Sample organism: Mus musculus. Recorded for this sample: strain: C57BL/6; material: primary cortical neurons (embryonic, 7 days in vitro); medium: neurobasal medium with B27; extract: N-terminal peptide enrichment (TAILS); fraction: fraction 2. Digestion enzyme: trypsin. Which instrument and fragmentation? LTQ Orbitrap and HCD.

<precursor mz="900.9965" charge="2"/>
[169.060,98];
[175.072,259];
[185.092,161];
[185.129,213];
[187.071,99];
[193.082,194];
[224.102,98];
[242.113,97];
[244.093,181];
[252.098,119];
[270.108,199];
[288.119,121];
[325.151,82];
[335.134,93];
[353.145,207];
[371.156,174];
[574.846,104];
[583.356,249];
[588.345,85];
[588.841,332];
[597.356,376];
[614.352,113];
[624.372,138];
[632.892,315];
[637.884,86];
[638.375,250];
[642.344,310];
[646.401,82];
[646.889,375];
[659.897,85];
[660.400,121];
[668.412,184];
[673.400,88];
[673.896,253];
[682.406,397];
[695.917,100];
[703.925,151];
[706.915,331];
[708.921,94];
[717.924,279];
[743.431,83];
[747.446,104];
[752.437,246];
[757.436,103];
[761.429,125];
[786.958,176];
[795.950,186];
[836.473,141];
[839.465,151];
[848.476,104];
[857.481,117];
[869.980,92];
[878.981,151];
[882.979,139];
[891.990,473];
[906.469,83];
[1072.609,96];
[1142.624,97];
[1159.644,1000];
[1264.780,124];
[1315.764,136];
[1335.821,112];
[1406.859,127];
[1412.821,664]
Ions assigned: y2+ = 193.082 | y10+ = 906.469 | y12+ = 1159.644 | y13+ = 1315.764 | y14+ = 1412.821 | y14++ = 706.915 | y15++ = 757.436 | y17++ = 836.473 | b2+ = 187.071 | b3+ = 288.119 | b6+ = 642.344 | b11++ = 597.356 | b12++ = 646.889 | b13++ = 682.406 | b14++ = 717.924 | b17++ = 848.476 | y2-H2O+ = 175.072 | y12-NH3+ = 1142.624 | b2-H2O+ = 169.060 | b3-H2O+ = 270.108 | b4-H2O+ = 371.156 | b11-H2O++ = 588.345 | b11-NH3++ = 588.841 | b12-H2O++ = 637.884 | b12-NH3++ = 638.375 | b13-H2O++ = 673.400 | b13-NH3++ = 673.896 | b14-H2O++ = 708.921 | b15-H2O++ = 752.437 | b16-H2O++ = 795.950 | b17-H2O++ = 839.465 | a6+ = 614.352 | p-H2O++ = 891.990
Sequences that fit: {"EGTTPK[+28.0313]PK[+28.0313]RAAVAASSSS": "probable"}
Calculated mass: 1799.9741 Da
Intensity explained: 65%
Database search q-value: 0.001
From protein: Large ribosomal subunit protein eL37 (Rpl37, Q9D823)
Location: 80-97
Taxon: Mus musculus